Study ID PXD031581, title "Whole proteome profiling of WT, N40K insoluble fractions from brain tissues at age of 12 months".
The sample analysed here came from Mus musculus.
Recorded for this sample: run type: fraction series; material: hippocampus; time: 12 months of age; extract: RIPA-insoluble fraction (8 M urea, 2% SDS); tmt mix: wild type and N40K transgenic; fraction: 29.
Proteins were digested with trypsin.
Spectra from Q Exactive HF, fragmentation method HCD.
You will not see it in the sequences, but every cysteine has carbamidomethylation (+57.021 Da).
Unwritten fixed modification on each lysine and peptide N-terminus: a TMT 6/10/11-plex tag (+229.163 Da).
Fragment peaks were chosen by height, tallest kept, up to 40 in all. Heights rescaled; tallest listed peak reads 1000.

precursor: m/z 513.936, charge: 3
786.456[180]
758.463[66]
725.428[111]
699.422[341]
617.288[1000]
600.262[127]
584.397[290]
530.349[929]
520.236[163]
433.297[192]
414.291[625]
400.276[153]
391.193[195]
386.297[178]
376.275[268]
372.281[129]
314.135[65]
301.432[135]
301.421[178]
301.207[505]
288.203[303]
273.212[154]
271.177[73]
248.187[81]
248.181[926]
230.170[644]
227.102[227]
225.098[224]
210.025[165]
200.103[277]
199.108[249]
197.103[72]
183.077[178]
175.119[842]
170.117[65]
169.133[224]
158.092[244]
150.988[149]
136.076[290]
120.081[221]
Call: ALVADSHPESER
Certainty: 0.99
Molecular formula: C62[13C]4H107N18[15N]O23 | Matched intensity: 56% | Cleavages seen: 9 of 11 | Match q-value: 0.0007 | Precursor neutral mass: 1538.786 Da | Order not fixed by the main ion series: V3-A4, S10-E11
Peak annotations:
786.456[180] <b6>
758.463[66] <a6>
725.428[111] <none>
699.422[341] <b5>
617.288[1000] <y5>
600.262[127] <y5-NH3>
584.397[290] <b4>
530.349[929] <none>
520.236[163] <y4>
433.297[192] <none>
414.291[625] <b2>
400.276[153] <none>
391.193[195] <y3>
386.297[178] <a2>
376.275[268] <none>
372.281[129] <none>
314.135[65] <internal-PES>
301.432[135] <none>
301.421[178] <none>
301.207[505] <b1>
288.203[303] <none>
273.212[154] <a1>
271.177[73] <none>
248.187[81] <none>
248.181[926] <none>
230.170[644] <intact tag>
227.102[227] <internal-PE>
225.098[224] <internal-SH>
210.025[165] <none>
200.103[277] <none>
199.108[249] <internal-PE-CO>
197.103[72] <internal-SH-CO>
183.077[178] <none>
175.119[842] <y1>
170.117[65] <none>
169.133[224] <none>
158.092[244] <y1-NH3>
150.988[149] <none>
136.076[290] <none>
120.081[221] <none>